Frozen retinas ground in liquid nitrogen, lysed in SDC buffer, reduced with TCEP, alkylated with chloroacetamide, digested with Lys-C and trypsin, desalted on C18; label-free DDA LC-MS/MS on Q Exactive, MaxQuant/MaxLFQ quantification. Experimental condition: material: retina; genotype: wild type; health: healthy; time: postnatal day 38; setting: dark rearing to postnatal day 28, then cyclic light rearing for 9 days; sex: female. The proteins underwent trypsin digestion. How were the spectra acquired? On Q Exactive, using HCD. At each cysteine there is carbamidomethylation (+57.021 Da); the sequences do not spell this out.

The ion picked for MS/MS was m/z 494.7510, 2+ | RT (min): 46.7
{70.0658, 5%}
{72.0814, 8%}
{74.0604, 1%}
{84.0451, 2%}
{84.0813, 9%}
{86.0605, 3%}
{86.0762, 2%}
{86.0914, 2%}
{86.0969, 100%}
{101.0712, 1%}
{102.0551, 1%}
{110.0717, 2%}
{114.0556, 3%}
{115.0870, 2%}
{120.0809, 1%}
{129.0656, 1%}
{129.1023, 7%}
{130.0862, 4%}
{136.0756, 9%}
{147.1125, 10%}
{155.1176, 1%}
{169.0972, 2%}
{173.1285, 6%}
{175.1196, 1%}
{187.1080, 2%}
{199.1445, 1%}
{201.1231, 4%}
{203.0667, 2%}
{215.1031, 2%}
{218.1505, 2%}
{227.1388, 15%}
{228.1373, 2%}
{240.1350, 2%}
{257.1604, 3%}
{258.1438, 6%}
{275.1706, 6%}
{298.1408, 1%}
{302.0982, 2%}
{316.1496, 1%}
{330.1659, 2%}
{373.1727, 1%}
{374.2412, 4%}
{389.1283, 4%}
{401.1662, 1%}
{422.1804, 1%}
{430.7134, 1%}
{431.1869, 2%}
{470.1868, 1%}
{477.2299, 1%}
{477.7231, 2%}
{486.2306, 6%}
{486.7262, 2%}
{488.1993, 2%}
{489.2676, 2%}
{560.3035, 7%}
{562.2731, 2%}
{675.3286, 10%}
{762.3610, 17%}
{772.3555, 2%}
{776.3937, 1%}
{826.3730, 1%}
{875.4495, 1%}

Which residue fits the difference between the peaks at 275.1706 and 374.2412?
The separation is 99.0706, consistent with valine (V) at residue mass 99.0684.

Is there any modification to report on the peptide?
Yes. To be listed: acetylation on the N-terminus.

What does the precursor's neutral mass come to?
The value is 987.487 Da, the product of (m/z − 1.00728) and 2.

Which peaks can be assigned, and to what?
72.0814 imm(V) | 84.0451 imm(Q-NH3) | 84.0813 imm(K-NH3) | 86.0605 a1+ | 86.0969 imm(L/I) | 101.0712 imm(Q) | 114.0556 b1+ | 129.1023 y1-H2O+ | 130.0862 y1-NH3+ | 147.1125 y1+ | 173.1285 LS-CO internal | 187.1080 DV-CO internal | 199.1445 a2+ | 201.1231 LS internal | 203.0667 SD internal | 215.1031 DV internal | 227.1388 b2+ | 257.1604 y2-H2O+ | 258.1438 y2-NH3+ | 275.1706 y2+ | 298.1408 LSD-H2O internal | 302.0982 DAD internal | 316.1496 LSD internal | 373.1727 y7-NH3++ | 374.2412 y3+ | 389.1283 SDAD internal | 401.1662 DADV internal | 486.2306 parent-NH3++ | 489.2676 y4+ | 560.3035 y5+ | 675.3286 y6+ | 762.3610 y7+ | 875.4495 y8+

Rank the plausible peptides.
[Acetyl]-ALSDADVQK (confident, 99%)

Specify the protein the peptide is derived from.
V-type proton ATPase subunit E 1 (Atp6v1e1, P50518), residues 2 to 10.

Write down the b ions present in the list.
b1 and b2.

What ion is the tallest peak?
Identity of m/z 86.0969: imm(L/I) - the immonium ion of leucine or isoleucine.